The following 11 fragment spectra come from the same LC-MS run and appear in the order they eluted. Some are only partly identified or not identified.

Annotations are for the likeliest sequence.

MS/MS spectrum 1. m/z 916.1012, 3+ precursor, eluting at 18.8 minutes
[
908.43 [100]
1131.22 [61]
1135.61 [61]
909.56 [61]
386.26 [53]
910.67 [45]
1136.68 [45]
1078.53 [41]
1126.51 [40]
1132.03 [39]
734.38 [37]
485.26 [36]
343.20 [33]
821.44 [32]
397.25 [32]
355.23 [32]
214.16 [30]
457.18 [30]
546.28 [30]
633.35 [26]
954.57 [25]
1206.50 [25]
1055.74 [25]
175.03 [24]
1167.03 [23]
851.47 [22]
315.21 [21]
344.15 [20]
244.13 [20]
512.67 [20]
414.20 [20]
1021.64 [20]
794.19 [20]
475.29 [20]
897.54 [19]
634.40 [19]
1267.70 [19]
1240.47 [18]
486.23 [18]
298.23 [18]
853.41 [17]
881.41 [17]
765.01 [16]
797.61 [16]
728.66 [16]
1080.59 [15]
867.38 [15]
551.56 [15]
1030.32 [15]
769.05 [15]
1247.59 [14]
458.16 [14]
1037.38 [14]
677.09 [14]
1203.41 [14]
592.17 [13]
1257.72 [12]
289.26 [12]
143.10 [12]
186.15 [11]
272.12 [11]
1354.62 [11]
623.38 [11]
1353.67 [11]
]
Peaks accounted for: y1 175.03, y2 289.26, y4 475.29, y5 546.28, y6 633.35, y7 734.38, y8 821.44, y9 908.43, y10 1021.64, y11 1078.53, y12 1135.61, y13 1206.50, y23 2+ 1131.22, y24 2+ 1167.03, b2 214.16, b3 343.20, b4 414.20, b5 485.26, y2-NH3 272.12, y26-H2O 2+ 1257.72, a2 186.15, a3 315.21, a4 386.26, a13 1353.67, y9 isotope 909.56, y12 isotope 1136.68
Candidate peptides:
  VNEAAPEKPQDDSGTAGGISSTSASVNR picked at isotope +1, probability 75%
  VNEAAPEKPQ[+0.9840]DDSGTAGGISSTSASVNR, probability 15%
  anything else, probability 10%
A deamidated peptide is hard to tell from a heavier isotope of the unmodified one.
Measured neutral mass: 2745.282 Da (M+1 peak)

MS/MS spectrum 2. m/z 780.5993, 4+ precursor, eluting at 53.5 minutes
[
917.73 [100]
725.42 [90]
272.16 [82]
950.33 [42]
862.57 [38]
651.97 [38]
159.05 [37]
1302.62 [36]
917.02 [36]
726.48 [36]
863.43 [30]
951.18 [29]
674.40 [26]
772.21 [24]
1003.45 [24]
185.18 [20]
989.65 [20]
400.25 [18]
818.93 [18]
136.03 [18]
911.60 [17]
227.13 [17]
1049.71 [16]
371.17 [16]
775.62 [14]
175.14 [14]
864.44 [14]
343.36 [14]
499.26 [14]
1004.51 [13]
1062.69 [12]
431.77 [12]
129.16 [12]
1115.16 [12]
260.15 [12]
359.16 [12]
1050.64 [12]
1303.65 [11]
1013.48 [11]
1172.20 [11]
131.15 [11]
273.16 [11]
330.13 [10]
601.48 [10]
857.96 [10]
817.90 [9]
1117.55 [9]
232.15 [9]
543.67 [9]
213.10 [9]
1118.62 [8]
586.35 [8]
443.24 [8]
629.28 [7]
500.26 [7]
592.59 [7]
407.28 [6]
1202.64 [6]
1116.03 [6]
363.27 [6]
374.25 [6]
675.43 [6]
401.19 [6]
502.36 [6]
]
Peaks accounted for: y1 175.14, y3 400.25, y4 499.26, y6 725.42, y6 2+ 363.27, y7 862.57, y7 2+ 431.77, y10 2+ 592.59, y17 2+ 1049.71, y18 2+ 1115.16, y19 2+ 1172.20, y22 3+ 917.02, y23 3+ 950.33, b3 272.16, b4 371.17, a2 131.15, imm(Y) 136.03, y3 isotope 401.19, y6 isotope 726.48
Candidate peptides:
  TGLVYDQNMM[+15.9949]NHCNLWD[-18.0106]SHHPEVPQR, probability 20%
  TGLVYD[-18.0106]QNM[+15.9949]MNHCNLWDSHHPEVPQR, probability 10%
  TGLVYD[-18.0106]QNMM[+15.9949]NHCNLWDSHHPEVPQR, probability 5%
  anything else, probability 65%
Localization is not certain.
Measured neutral mass: 3118.368 Da

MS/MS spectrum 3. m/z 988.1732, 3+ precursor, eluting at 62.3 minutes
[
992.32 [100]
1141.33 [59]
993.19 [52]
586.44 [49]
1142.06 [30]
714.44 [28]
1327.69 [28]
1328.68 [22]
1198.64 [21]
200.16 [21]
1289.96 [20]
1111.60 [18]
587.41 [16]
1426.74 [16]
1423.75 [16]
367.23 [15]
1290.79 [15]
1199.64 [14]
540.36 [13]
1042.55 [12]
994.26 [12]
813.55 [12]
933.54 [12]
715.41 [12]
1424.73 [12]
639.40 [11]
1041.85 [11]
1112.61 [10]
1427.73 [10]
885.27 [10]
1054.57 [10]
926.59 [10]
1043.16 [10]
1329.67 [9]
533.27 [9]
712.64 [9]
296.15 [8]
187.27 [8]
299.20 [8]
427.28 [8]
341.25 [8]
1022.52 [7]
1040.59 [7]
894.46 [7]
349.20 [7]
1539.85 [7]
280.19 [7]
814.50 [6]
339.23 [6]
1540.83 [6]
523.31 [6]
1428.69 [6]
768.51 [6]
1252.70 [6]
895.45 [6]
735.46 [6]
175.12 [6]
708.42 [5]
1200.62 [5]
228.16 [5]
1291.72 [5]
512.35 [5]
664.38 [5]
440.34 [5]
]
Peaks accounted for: y1 175.12, y6 2+ 339.23, y12 1327.69, y12 2+ 664.38, y15 2+ 813.55, b12 1423.75, b3-H2O 296.15, b12 2+ or b6 712.64, y12 isotope 1328.68
Candidate peptides:
  IAERIEQRILNSNPVM[+15.9949]EAFGNACTLR picked at isotope +1, probability 40%
  anything else, probability 60%
Measured neutral mass: 2961.498 Da (M+1 peak)

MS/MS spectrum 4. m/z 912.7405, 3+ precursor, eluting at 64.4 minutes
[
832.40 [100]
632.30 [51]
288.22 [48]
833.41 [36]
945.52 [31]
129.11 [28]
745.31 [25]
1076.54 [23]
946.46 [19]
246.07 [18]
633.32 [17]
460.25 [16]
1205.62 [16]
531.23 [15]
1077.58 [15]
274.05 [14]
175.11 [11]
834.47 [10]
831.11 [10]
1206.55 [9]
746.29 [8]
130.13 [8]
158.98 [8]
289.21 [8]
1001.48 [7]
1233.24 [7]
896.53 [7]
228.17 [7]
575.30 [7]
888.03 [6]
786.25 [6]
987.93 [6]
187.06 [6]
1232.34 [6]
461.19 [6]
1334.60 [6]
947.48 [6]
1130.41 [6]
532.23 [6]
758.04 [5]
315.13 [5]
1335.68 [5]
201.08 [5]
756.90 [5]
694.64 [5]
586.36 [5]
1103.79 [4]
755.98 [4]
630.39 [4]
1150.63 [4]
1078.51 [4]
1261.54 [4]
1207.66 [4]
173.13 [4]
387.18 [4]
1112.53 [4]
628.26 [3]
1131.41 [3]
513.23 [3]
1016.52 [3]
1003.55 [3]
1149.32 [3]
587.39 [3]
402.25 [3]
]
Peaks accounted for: y1 175.11, y2 288.22, y4 460.25, y5 575.30, y6 632.30, y7 745.31, y8 832.40, y9 945.52, y18 2+ 1003.55, b2 274.05, b3 402.25, b4 531.23, b5 628.26, b15 2+ 896.53, b4-H2O 513.23, a2 246.07, imm(W) 158.98, y4 isotope 461.19, b4 isotope 532.23, y6 isotope 633.32, y7 isotope 746.29, y8 isotope 833.41, y9 isotope 946.46
Candidate peptides:
  SWKEPCQVQSCQE[-18.0106]EM[+15.9949]ISLGDGDIR, probability 20%
  SWKEPCQVQS[-18.0106]CQEEM[+15.9949]ISLGDGDIR, probability 10%
  SWKEPCQVQSCQEE[-18.0106]M[+15.9949]ISLGDGDIR, probability 10%
  anything else, probability 60%
Localization is not certain.
Measured neutral mass: 2735.200 Da

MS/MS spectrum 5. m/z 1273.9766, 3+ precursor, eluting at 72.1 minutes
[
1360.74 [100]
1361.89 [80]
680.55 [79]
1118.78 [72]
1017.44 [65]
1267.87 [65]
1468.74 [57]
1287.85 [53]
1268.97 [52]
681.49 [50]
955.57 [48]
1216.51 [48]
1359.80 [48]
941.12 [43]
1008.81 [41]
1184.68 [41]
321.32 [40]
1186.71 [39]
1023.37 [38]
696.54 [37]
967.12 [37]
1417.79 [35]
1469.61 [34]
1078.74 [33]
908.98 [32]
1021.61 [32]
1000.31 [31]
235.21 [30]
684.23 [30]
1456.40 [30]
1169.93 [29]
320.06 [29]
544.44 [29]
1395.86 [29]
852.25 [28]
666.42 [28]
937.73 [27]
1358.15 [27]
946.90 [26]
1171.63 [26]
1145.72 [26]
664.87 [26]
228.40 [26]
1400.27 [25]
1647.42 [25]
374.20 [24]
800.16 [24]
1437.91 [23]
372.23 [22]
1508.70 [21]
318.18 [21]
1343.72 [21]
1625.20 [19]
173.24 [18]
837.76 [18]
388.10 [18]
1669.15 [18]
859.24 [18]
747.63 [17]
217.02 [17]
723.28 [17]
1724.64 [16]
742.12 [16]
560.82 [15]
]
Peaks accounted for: y3 374.20, y6 696.54, y9 1021.61, y13 1360.74, y14 1417.79, y35 3+ 1216.51, b2 173.24, b3 320.06, b10 1171.63, b16 2+ 908.98, b17 2+ 937.73, y13-NH3 1343.72, b12-NH3 1395.86, prec-H2O 3+ 1267.87, y13 isotope 1361.89
Candidate peptides:
  GDFFPPERPQQLPHGLGGIGMGLGPGGQPIDANHLNK picked at isotope +1, probability 70%
  anything else, probability 30%
Measured neutral mass: 3818.908 Da (M+1 peak)

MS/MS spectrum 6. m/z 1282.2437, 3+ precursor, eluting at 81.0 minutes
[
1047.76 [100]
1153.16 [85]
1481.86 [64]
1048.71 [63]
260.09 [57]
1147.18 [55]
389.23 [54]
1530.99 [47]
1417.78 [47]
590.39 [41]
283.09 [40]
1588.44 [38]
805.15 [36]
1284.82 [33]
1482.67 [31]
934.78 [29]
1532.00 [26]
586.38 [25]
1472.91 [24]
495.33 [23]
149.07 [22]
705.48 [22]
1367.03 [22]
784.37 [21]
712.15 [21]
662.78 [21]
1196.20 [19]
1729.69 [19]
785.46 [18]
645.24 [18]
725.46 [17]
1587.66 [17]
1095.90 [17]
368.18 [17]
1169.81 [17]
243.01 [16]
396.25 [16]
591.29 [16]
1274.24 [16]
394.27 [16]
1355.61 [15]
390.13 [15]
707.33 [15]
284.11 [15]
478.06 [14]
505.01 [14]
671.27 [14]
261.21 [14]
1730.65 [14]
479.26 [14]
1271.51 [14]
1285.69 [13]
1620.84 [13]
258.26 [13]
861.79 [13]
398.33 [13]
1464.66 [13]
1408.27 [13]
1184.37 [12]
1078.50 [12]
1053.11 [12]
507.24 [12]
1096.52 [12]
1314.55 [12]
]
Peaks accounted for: -
Candidate peptides: not identified
Measured neutral mass: 3843.709 Da

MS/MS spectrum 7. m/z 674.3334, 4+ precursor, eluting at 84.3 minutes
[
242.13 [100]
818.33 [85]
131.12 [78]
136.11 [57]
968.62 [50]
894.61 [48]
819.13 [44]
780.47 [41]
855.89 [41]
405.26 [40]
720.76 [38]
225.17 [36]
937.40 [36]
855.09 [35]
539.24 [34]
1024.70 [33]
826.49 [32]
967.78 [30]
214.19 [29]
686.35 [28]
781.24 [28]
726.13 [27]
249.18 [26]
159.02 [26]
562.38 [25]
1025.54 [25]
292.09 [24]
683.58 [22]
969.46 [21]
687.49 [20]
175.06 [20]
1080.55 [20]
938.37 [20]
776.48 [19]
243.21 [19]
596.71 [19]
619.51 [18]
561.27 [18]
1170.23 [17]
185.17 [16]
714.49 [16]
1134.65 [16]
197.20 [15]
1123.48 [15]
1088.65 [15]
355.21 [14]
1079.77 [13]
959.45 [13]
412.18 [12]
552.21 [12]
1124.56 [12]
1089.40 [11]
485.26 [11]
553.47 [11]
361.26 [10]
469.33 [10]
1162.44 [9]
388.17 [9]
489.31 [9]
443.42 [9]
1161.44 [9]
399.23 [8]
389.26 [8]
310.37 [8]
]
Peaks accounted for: y1 175.06, y5 539.24, y6 686.35, y7 2+ 412.18, y8 937.40, y8 2+ 469.33, y9 1123.48, y9 2+ 562.38, y14 2+ 894.61, y14 3+ 596.71, y15 2+ 967.78, y16 2+ 1024.70, y16 3+ 683.58, y17 2+ 1088.65, y17 3+ 726.13, y18 3+ 780.47, y19 3+ 818.33, b2 242.13, b3 355.21, a2 214.19, imm(Y) 136.11, imm(W) 159.02, y8 isotope 938.37, y9 isotope 1124.56
Candidate peptides:
  LQLYQLFHYLNHWNHFGSGYR picked at isotope +1, probability 65%
  LQLYQLFHYLN[+0.9840]HWNHFGSGYR, probability 15%
  anything else, probability 20%
A deamidated peptide is hard to tell from a heavier isotope of the unmodified one.
Measured neutral mass: 2693.304 Da (M+1 peak)

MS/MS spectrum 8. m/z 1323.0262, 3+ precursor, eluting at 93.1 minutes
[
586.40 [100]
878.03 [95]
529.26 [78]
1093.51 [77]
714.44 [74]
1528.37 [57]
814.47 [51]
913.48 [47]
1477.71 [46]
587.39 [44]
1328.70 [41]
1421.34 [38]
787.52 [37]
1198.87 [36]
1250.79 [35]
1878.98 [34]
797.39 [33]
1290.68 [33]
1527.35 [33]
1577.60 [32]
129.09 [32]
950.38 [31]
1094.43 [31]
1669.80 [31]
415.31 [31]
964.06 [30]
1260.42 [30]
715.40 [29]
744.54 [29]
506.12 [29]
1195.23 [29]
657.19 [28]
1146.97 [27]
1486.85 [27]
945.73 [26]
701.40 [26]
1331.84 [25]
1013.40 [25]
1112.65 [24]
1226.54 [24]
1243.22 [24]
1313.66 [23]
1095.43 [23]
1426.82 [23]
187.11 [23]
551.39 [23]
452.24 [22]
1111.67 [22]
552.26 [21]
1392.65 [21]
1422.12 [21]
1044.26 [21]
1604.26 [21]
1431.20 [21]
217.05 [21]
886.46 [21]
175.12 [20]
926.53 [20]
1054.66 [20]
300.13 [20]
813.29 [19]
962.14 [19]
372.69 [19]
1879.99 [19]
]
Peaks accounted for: y1 175.12, y4 529.26, y5 657.19, y22 2+ 1243.22, y25 2+ 1392.65, y27 2+ 1477.71, y28 2+ 1527.35, b2 187.11, b3 300.13, b8 814.47, b9 913.48, b8-NH3 797.39, b26-H2O 2+ 1313.66, a13 1226.54, y9 or y19 2+ 1093.51
Candidate peptides:
  GELESNLAVVNGANISVIQHESPADVQTPLIIQPEQR picked at isotope +1, probability 90%
Measured neutral mass: 3966.057 Da (M+1 peak)

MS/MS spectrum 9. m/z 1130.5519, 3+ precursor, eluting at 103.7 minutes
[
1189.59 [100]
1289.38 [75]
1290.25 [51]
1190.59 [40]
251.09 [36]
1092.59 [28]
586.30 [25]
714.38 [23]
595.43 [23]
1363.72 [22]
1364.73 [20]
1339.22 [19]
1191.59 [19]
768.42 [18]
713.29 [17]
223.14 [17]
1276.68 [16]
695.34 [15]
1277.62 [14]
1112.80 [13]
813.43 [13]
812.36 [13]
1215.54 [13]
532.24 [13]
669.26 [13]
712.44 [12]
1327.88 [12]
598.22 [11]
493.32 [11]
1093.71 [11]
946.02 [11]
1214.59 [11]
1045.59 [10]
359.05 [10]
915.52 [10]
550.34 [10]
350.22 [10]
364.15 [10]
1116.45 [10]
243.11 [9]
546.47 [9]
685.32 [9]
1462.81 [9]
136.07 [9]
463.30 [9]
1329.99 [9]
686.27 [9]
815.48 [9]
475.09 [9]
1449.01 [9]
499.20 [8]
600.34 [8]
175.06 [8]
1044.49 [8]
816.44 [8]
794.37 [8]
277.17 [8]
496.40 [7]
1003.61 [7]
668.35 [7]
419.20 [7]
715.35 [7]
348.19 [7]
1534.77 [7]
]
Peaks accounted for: y1 175.06, y4 496.40, y6 712.44, y10 1092.59, y11 1189.59, y11 2+ 595.43, y12 1276.68, y13 1363.72, y14 1462.81, y25 2+ 1289.38, y26 2+ 1339.22, y28 2+ 1449.01, b2 251.09, b3 364.15, b4 493.32, b5 550.34, b6 713.29, b7 812.36, y18-H2O 2+ 946.02, b5-H2O 532.24, b7-H2O 794.37, a2 223.14, a6 685.32, y6-NH3 or b6-H2O 695.34, imm(Y) 136.07, y10 isotope 1093.71, y11 isotope 1190.59, y12 isotope 1277.62, y13 isotope 1364.73
Candidate peptides:
  SYIEGYVPSQ[+0.9840]ADVAVFEAVSSPPPADLCHALR, probability 35%
  anything else, probability 65%
Measured neutral mass: 3388.634 Da

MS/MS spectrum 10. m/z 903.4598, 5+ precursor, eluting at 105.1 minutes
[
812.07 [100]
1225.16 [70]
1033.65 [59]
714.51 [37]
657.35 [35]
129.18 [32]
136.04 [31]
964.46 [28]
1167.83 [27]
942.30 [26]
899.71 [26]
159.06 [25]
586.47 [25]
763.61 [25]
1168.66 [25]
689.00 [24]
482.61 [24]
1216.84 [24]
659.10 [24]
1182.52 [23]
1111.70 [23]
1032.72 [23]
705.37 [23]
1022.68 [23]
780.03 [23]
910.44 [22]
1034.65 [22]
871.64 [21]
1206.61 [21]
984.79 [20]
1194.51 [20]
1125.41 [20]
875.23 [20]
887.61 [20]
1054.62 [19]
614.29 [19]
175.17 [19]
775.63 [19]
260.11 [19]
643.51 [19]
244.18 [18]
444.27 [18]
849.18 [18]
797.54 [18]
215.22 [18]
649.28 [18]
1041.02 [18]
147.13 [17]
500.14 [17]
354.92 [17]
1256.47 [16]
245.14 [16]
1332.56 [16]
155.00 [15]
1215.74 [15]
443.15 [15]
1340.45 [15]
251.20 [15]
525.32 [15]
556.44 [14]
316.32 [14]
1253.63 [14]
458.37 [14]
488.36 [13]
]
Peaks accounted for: y1 175.17, y4 500.14, y10 1194.51, y14 2+ 812.07, b2 251.20, b9 2+ 556.44, b11 2+ 657.35, y8 2+ or b8 2+ 482.61, y7 or b22 3+ 849.18, y8 or b8 964.46, prec-H2O 5+ 899.71, imm(Y) 136.04
Candidate peptides:
  HILRPYLAFDSILCEALQHNLPPFTPPPHTEDSVYPMPR picked at isotope +1, probability 45%
  HILRPYLAFDSILCEALQHN[+0.9840]LPPFTPPPHTEDSVYPMPR, probability 25%
  HILRPYLAFDSILCEALQ[+0.9840]HNLPPFTPPPHTEDSVYPMPR, probability 10%
  anything else, probability 20%
Measured neutral mass: 4512.263 Da (M+1 peak)

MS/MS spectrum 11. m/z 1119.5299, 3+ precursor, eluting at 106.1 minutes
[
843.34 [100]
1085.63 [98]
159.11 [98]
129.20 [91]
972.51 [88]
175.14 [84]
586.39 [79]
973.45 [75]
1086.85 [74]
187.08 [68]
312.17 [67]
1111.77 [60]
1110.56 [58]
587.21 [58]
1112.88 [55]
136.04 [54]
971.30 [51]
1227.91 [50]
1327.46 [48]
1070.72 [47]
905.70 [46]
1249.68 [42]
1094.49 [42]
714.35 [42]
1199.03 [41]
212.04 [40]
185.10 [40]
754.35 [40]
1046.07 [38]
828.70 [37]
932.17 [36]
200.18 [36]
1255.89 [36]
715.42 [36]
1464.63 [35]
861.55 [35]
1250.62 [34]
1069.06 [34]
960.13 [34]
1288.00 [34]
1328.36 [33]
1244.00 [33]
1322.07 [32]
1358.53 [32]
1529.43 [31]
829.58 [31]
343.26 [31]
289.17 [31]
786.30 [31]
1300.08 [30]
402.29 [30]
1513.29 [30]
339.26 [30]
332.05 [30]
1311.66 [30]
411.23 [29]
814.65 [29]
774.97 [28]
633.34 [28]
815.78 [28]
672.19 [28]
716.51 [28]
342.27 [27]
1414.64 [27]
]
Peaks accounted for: y1 175.14, y2 312.17, y3 411.23, y5 672.19, y6 786.30, y7 843.34, y8 972.51, y9 1085.63, y18 2+ 1069.06, y24 2+ 1414.64, y27 2+ 1529.43, b2 187.08, b4-H2O 339.26, a2 159.11, imm(Y) 136.04
Candidate peptides:
  SVLGGDCLLKFSLD[-18.0106]VCEAM[+15.9949]EYLEGNNFVHR, probability 15%
  SVLGGDCLLKFSLDVCE[-18.0106]AM[+15.9949]EYLEGNNFVHR, probability 10%
  SVLGGDCLLKFSLDVCEAM[+15.9949]E[-18.0106]YLEGNNFVHR, probability 10%
  anything else, probability 65%
Localization is not certain.
Measured neutral mass: 3355.568 Da

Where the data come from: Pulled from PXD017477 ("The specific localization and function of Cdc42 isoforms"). This one is from Homo sapiens. Sample details: strain: HEK; material: cell lysate; extract: GFP-Trap immunoprecipitation, on-bead trypsin/LysC digest; time: 2 days after transfection. Digestion of the proteins employed trypsin. The spectra come from Orbitrap Fusion, and fragmentation was by HCD. Low-resolution MS/MS; allow 0.5 m/z on fragment masses.